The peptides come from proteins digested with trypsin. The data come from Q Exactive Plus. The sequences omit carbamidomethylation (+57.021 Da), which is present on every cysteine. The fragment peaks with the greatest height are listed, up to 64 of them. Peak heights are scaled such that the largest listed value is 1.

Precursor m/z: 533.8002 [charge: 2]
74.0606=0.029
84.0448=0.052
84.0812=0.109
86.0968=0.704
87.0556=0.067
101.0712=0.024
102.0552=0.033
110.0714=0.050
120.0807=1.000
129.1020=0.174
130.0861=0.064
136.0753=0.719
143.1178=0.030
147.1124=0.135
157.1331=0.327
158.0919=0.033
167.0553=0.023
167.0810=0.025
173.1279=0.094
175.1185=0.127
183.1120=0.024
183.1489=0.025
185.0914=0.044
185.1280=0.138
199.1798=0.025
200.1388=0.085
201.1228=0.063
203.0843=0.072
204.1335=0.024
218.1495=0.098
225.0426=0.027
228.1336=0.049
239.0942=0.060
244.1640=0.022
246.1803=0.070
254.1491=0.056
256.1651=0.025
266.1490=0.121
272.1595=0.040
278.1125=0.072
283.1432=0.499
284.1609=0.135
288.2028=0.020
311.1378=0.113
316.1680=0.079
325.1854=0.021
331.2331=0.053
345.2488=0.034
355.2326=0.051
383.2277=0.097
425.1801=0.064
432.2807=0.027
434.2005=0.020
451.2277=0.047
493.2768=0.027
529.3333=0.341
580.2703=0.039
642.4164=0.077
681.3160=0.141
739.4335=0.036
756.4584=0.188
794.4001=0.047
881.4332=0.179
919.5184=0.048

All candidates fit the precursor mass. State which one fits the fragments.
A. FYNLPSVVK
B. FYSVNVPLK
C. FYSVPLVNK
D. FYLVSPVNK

A

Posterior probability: 99%
Fragment annotation:
| m/z | ion |
|---|---|
| 84.0812 | imm(K-NH3) |
| 86.0968 | imm(L/I) |
| 87.0556 | imm(N) |
| 120.0807 | imm(F) |
| 129.1020 | y1-H2O |
| 130.0861 | y1-NH3 |
| 136.0753 | imm(Y) |
| 147.1124 | y1 |
| 167.0810 | internal PS-H2O |
| 185.0914 | internal PS |
| 200.1388 | internal NL-CO |
| 228.1336 | internal NL |
| 246.1803 | y2 |
| 256.1651 | y5-H2O++ |
| 266.1490 | internal PSV-H2O |
| 278.1125 | internal YN |
| 283.1432 | a2 |
| 284.1609 | internal PSV |
| 311.1378 | b2 |
| 325.1854 | internal NLP |
| 345.2488 | y3 |
| 383.2277 | internal PSVV |
| 425.1801 | b3 |
| 432.2807 | y4 |
| 529.3333 | y5 |
| 642.4164 | y6 |
| 739.4335 | y7-NH3 |
| 756.4584 | y7 |
| 919.5184 | y8 |